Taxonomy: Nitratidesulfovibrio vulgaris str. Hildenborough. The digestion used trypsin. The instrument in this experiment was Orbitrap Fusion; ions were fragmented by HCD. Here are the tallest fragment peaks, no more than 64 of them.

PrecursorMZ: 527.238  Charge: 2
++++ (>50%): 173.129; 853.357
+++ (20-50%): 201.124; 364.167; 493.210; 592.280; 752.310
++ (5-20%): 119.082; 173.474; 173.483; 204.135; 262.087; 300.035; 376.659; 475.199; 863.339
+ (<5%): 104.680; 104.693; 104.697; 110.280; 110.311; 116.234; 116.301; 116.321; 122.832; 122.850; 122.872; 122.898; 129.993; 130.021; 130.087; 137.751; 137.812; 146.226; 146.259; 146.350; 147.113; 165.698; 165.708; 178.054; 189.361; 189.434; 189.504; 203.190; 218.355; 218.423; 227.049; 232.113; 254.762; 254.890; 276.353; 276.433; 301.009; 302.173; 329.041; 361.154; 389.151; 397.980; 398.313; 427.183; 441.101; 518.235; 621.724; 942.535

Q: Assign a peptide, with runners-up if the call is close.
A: SITC[+57.0215]VEC[+57.0215]GK
Confidence in the match: 0.99

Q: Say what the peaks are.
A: y1-NH3 130.087, y1 147.113, a2 173.129, b2 201.124, y2 204.135, internal-TC[+57.0215] 262.087, b3 302.173, internal-TC[+57.0215]V 361.154, y3 364.167, y6++ 376.659, internal-C[+57.0215]VE 389.151, y7++ 427.183, y4-H2O 475.199, y4 493.210, p-H2O++ 518.235, y5 592.280, y6 752.310, y7 853.357

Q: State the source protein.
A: Transcriptional regulator, putative (DVU_3084, Q726M2), residues 65 to 73.